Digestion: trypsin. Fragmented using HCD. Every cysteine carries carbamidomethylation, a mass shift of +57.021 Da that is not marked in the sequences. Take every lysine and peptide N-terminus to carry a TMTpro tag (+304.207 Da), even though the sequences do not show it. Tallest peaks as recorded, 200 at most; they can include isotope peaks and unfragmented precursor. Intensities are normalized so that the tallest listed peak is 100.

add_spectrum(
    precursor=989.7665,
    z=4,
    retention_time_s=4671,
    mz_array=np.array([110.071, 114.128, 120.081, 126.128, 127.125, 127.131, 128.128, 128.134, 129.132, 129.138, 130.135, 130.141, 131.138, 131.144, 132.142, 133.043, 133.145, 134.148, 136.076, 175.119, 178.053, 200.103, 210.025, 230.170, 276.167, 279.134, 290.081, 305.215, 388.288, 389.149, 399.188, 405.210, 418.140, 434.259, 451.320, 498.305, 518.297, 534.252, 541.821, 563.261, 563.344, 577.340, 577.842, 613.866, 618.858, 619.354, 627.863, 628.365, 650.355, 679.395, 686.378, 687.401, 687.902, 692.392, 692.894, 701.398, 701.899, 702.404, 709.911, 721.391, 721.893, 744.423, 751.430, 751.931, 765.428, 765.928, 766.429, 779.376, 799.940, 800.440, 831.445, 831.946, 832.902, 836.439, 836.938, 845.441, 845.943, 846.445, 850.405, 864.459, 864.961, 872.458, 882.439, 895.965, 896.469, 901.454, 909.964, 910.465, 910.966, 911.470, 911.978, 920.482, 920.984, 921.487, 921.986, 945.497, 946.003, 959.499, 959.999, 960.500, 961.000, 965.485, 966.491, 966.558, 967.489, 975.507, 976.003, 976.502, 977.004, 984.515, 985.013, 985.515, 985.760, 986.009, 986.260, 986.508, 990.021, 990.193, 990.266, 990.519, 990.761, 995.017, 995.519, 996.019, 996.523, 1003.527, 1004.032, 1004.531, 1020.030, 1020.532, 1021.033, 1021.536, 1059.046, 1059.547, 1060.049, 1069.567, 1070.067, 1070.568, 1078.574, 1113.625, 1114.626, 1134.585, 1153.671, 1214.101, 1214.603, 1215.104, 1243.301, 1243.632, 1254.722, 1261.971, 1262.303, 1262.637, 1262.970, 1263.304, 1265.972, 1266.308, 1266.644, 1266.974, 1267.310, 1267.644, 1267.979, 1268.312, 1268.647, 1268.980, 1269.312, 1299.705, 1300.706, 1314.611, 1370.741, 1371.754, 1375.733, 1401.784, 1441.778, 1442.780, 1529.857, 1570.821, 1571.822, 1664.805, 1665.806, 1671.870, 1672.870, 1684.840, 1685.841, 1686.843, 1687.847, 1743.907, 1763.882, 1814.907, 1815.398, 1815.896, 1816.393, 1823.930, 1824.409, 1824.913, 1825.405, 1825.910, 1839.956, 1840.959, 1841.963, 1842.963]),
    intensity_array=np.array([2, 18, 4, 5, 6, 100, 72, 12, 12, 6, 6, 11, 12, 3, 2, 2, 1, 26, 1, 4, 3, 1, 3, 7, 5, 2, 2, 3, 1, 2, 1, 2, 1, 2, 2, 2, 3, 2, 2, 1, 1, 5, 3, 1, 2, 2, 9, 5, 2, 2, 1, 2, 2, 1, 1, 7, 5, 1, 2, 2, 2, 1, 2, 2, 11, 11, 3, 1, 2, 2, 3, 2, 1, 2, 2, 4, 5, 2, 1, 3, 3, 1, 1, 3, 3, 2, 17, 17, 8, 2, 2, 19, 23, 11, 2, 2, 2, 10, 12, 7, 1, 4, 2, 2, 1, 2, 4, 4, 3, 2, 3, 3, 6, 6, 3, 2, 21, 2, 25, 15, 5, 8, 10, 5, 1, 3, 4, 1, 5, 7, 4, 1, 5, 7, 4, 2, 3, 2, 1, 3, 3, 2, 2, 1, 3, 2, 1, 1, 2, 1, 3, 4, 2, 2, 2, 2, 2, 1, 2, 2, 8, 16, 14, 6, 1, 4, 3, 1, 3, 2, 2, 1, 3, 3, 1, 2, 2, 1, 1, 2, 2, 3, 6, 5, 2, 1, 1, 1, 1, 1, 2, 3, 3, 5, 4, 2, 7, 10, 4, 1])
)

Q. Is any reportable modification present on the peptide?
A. No modifications to list.

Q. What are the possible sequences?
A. EKESATFQCEVAQPATEAAWFKEETR, probability 99%

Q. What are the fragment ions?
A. 127.131 is tag reporter, 128.128 is tag reporter, 134.148 is tag reporter, 920.984 is y13^2+i, 920.482 is y13^2, 909.964 is b10^2, 910.465 is b10^2+i, 131.138 is tag reporter, 128.134 is tag reporter, 129.132 is tag reporter, 959.999 is b11^2+i, 765.428 is b8^2, 130.141 is tag reporter, 921.487 is y13^2+2i, 765.928 is b8^2+i, 959.499 is b11^2, 995.519 is b12^2+i, 1840.959 is y13+i, 627.863 is b6^2, 910.966 is b10^2+2i, 995.017 is b12^2, 1020.532 is y15^2+i, 1839.956 is y13, 701.398 is b7^2, 960.500 is b11^2+2i, 1059.547 is b13^2+i, 129.138 is tag reporter, 986.009 is b12-18^2, 127.125 is tag reporter, 130.135 is tag reporter, 126.128 is tag reporter, 628.365 is b6^2+i, 996.019 is b12^2+2i, 276.167 is y2, 577.340 is b5^2, 845.943 is b9^2+i, 1020.030 is y15^2, 701.899 is b7^2+i, 1059.046 is b13^2, 845.441 is b9^2, 1841.963 is y13+2i, 976.502 is y14-17^2+i, 1060.049 is b13^2+2i, 120.081 is imm(F), 976.003 is y14-17^2, 1299.705 is y7, 1021.033 is y15^2+2i, 175.119 is y1, 1070.067 is y16^2+i, 985.013 is y14^2+i, 1113.625 is y6, 985.515 is y14^2+2i, 766.429 is b8^2+2i, 1214.603 is y18^2+i, 305.215 is cleaved tag, 1370.741 is y8, 1442.780 is y9+i, 1300.706 is y7+i, 131.144 is tag reporter, 1114.626 is y6+i, 577.842 is b5^2+i, 1441.778 is y9, 977.004 is y14-17^2+2i, 921.986 is y13^2+3i, 911.470 is b10^2+3i, 618.858 is b6-18^2, 1371.754 is y8+i, 132.142 is tag reporter, 290.081 is internal CE, 721.893 is y9^2+i, 541.821 is b4^2, 1672.870 is y11+i, 389.149 is internal CEV, 1215.104 is y18^2+2i, 984.515 is y14^2, 434.259 is b1, 619.354 is b6-18^2+i, 836.938 is y11^2+i, 1134.585 is b15-17^2, 986.508 is b12-18^2+i, 721.391 is y9^2, 1671.870 is y11, 534.252 is y4, 1570.821 is y10, 498.305 is b3^2, 1070.568 is y16^2+2i, 975.507 is y14-18^2, 405.210 is y3, 1069.567 is y16^2, 1254.722 is b6, 1571.822 is y10+i, 846.445 is b9^2+2i, 133.043 is imm(C(cam)), 966.558 is y5, 901.454 is y20^3, 836.439 is y11^2, 650.355 is y7^2, 1153.671 is b5, 702.404 is b7^2+2i, 1214.101 is y18^2, 692.392 is b7-18^2, 200.103 is internal AQ, 996.523 is b12^2+3i, 961.000 is b11^2+3i, 692.894 is b7-18^2+i, 1842.963 is y13+3i, 418.140 is internal QCE, 1021.536 is y15^2+3i, 1529.857 is b8, 1401.784 is b7, 399.188 is internal PATE, 133.145 is tag reporter